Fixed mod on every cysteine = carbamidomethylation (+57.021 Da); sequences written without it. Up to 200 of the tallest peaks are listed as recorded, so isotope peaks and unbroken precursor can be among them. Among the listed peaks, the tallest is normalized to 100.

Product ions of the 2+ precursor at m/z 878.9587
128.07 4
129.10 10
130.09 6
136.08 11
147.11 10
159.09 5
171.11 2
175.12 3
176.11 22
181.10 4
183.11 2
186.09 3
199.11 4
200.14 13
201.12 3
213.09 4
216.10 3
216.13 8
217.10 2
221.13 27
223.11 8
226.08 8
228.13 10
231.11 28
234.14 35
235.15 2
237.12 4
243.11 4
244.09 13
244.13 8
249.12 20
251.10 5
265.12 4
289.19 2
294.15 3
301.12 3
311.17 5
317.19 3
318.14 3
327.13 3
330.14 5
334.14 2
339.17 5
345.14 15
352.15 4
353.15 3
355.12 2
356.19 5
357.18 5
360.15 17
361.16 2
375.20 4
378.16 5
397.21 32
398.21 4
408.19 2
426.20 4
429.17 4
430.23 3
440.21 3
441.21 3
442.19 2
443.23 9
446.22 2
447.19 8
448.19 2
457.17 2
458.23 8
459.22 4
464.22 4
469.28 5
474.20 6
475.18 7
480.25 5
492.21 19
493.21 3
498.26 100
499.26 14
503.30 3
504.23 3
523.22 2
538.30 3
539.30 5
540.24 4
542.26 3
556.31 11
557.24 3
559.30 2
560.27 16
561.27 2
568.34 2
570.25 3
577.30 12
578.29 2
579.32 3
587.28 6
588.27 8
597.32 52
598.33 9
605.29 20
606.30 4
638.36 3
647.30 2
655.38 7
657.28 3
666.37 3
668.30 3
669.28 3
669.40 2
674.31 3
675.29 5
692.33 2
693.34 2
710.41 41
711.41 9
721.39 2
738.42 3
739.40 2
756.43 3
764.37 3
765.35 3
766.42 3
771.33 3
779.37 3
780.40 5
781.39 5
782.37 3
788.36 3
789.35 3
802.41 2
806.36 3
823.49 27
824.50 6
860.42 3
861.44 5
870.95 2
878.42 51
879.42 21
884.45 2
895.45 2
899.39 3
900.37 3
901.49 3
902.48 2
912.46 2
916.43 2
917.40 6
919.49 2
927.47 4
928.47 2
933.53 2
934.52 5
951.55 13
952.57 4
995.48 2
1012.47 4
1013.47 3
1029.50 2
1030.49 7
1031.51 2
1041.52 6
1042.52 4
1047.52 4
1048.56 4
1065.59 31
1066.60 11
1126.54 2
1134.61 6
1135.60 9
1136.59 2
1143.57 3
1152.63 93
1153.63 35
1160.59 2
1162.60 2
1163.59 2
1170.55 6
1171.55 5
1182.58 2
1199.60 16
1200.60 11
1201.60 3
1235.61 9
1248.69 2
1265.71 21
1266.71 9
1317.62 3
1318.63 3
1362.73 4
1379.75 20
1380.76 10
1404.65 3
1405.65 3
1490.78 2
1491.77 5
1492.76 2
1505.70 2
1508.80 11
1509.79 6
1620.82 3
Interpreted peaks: y(1)-H2O at 129.10 | y(1)-NH3 at 130.09 | Y immonium at 136.08 | y(1) at 147.11 | internal LS-H2O at 183.11 | internal NL-CO at 200.14 | internal LS at 201.12 | internal EN-CO at 216.10 | y(2)-H2O at 216.13 | a(2) at 221.13 | internal YS-CO at 223.11 | internal EN-H2O at 226.08 | internal NL at 228.13 | b(2)-H2O at 231.11 | y(2) at 234.14 | y(2) iso1 at 235.15 | internal TY-CO at 237.12 | internal NQ at 243.11 | internal EN at 244.09 | b(2) at 249.12 | internal YS at 251.10 | internal TY at 265.12 | internal TEN-H2O at 327.13 | internal SNQ at 330.14 | internal TYS-H2O at 334.14 | internal ENL-H2O at 339.17 | internal TEN at 345.14 | internal TYS at 352.15 | internal NQL at 356.19 | internal ENL at 357.18 | b(3)-H2O at 360.15 | b(3)-H2O iso1 at 361.16 | b(3) at 378.16 | y(3) at 397.21 | y(3) iso1 at 398.21 | internal LSNQ at 443.23 | internal TENL at 458.23 | a(4) at 464.22 | internal NQLL at 469.28 | b(4)-H2O at 474.20 | b(4)-NH3 at 475.18 | y(4)-H2O at 480.25 | b(4) at 492.21 | y(4) at 498.26 | y(4) iso1 at 499.26 | a(5) at 577.30 | y(5)-H2O at 579.32 | b(5)-H2O at 587.28 | b(5)-NH3 at 588.27 | y(5) at 597.32 | y(5) iso1 at 598.33 | b(5) at 605.29 | b(5) iso1 at 606.30 | b(6)-H2O at 674.31 | b(6) at 692.33 | y(6) at 710.41 | y(6) iso1 at 711.41 | b(7)-H2O at 788.36 | y(7) at 823.49 | y(7) iso1 at 824.50 | b(8)-NH3 at 917.40 | y(8)-H2O at 933.53 | y(8)-NH3 at 934.52 | y(8) at 951.55 | b(9)-H2O at 1029.50 | b(9)-NH3 at 1030.49 | b(9) at 1047.52 | y(9)-NH3 at 1048.56 | y(9) at 1065.59 | y(9) iso1 at 1066.60 | y(10)-H2O at 1134.61 | y(10)-NH3 at 1135.60 | b(10)-NH3 at 1143.57 | y(10) at 1152.63 | y(10) iso1 at 1153.63 | b(10) at 1160.59 | y(11)-NH3 at 1248.69 | y(11) at 1265.71 | y(11) iso1 at 1266.71 | y(12)-NH3 at 1362.73 | y(12) at 1379.75 | y(12) iso1 at 1380.76 | y(13)-H2O at 1490.78 | y(13)-NH3 at 1491.77 | y(13)-NH3 iso1 at 1492.76 | y(13) at 1508.80 | y(13) iso1 at 1509.79
Leading candidate: FTENLSNQLLVTYSK - confident, 99%
Formula: C79H125N19O26 | Mass error: -0.8 ppm | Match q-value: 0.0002 | Protein's organism: Segatella baroniae | Neutral mass: 1755.903 Da

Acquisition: The sample material stems from Segatella baroniae B14. Recorded for this sample: strain: B14; material: cells; medium: M2-B. Protease used: trypsin. Fragmentation by HCD; spectra measured on Q Exactive HF.